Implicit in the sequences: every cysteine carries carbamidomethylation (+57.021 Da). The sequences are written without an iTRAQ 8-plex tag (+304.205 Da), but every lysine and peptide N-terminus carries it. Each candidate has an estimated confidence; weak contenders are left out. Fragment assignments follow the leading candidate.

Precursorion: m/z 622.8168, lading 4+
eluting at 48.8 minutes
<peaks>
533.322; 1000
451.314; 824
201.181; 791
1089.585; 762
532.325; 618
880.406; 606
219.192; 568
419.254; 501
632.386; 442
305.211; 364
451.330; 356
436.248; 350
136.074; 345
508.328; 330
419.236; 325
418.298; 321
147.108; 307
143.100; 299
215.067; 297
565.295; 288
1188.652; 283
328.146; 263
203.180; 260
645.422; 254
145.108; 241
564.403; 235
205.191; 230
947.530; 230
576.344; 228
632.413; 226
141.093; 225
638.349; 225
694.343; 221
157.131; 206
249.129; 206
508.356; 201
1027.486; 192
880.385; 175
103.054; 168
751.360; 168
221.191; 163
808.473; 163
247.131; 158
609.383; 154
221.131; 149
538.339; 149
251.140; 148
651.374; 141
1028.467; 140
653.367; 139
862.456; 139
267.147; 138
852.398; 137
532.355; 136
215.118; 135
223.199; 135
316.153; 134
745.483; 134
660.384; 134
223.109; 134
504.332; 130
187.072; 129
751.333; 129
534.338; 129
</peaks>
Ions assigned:
mz,ion
451.314,y(1) +K
609.383,y(3) +TG
436.248,b(1) +M
565.295,b(2) +E
694.343,b(3) +E
751.360,b(4) +G
880.406,b(5) +E
1027.486,b(6) +F
305.211,whole tag
Best match: MEEGEFFAIETFGSTGK
Probability: 0.99
Calculated mass: 2487.2453 Da
Error: -2.9 ppm
Intensity explained: 18%
Bonds covered: 8 of 16
Measured neutral mass: 2487.238 Da
Residues the ladder does not order: F7-S14, T15-G16

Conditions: Origin (species): Arachis hypogaea. Experimental condition: run type: fraction series; material: shell; extract: high-pH reversed-phase peptide fraction; itraq channels: mixed treatment conditions. Peptides were generated by digestion with trypsin. Data acquired on TripleTOF 5600.